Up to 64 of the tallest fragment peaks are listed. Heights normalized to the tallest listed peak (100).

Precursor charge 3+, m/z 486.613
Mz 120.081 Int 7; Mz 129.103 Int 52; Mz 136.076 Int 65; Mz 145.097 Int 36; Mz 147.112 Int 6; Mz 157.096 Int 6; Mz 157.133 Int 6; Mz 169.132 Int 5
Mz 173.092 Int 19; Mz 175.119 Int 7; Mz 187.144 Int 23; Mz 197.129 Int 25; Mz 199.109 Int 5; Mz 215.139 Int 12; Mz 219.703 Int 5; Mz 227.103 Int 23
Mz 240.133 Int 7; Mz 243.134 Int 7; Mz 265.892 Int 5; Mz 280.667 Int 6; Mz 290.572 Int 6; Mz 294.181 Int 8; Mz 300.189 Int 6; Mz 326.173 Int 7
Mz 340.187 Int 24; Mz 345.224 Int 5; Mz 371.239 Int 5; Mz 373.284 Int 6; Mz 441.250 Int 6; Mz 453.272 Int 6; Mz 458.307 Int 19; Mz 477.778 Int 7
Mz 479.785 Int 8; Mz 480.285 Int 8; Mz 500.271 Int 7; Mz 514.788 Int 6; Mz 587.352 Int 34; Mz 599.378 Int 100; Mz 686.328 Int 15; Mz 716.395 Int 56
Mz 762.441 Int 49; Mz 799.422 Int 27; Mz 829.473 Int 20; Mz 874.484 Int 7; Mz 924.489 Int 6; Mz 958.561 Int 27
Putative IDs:
* GVLTEPVYPEIIK, 0.99
Modifications: none
Elemental formula: C69H112N14O20
Intensity explained: 59%
Measured neutral mass: 1456.817 Da
Stretches of unproven order: G1-V2, L3-E5, P6-V7, P9-E10
Fragment assignments:
129.103	a2
136.076	Imm-Y
147.112	y1
157.096	b2
169.132	int PV-28
187.144	y3(2+)
197.129	int PV
199.109	int EP-28
215.139	int LT
227.103	int EP
243.134	int EI
300.189	y5(2+)
326.173	int EPV
340.187	int PEI
373.284	y3
453.272	int PEII
479.785	y8(2+)
480.285	y8(2+) 13C
500.271	b5
599.378	y5
762.441	y6
958.561	y8

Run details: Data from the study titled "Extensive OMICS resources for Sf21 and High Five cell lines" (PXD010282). Species listed for the study: Spodoptera frugiperda and Trichoplusia ni. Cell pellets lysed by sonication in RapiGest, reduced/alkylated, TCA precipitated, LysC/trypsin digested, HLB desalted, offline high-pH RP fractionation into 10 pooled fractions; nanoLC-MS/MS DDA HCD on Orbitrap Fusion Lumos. The sample: strain: High Five; material: cells; extract: tryptic peptides, high pH reversed-phase prefractionated; method: MaxQuant Andromeda peak list, HCD FTMS. Protease used: trypsin. Where isotope peaks gave a fragment's charge, it was converted to its singly charged m/z.